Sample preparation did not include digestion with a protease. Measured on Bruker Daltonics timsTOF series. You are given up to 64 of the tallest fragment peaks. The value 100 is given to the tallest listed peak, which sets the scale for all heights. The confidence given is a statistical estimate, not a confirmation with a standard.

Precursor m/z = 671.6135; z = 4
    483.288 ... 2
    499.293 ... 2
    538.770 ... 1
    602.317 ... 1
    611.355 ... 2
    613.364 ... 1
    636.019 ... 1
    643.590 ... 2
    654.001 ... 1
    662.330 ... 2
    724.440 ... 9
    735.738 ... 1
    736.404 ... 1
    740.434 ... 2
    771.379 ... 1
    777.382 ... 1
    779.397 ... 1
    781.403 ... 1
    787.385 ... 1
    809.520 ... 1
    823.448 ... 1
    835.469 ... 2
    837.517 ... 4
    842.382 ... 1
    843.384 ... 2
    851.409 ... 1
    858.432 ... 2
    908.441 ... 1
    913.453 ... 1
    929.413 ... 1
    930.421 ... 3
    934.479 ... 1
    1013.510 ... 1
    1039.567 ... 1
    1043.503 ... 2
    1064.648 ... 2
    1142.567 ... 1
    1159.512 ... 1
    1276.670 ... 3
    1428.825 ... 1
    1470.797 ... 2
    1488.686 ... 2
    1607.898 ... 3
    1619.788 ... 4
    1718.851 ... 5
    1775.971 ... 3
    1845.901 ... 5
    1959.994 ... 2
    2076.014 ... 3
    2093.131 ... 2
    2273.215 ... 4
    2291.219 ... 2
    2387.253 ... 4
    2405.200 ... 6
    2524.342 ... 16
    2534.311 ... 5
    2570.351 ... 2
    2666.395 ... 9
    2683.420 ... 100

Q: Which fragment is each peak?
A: y_7 (779.40); y_8 +E (908.44); y_10 2+ +PA (538.77); y_14 (1619.79); y_15 +V (1718.85); y_17 +IQ (1959.99); y_17 3+ (654.00); y_22 (2570.35); b_4 (499.29); b_6 +PK (724.44); b_7 +I (837.52); b_8 2+ +Q (483.29); b_9 +V (1064.65); b_13 (1607.90); b_15 +PA (1775.97); b_20 (2291.22); b_22 2+ +NF (1276.67); y_15-NH3 2+ (851.41); b_20-H2O (2273.22); b_21-H2O (2387.25); b_22-H2O (2534.31); a_7 (809.52); parent (2683.42)

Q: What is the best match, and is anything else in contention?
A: IQRTPKIQVYSRHPAENGKSNFL
Certainty: secure
Alternative assignments: nothing close

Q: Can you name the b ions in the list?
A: b4, b6, b7, b8, b9, b13, b15, b20 and b22.

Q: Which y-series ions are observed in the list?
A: y7, y8, y10, y14, y15, y17 and y22.

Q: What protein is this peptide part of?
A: Beta-2-microglobulin (B2M, P61769), residues 21 to 43.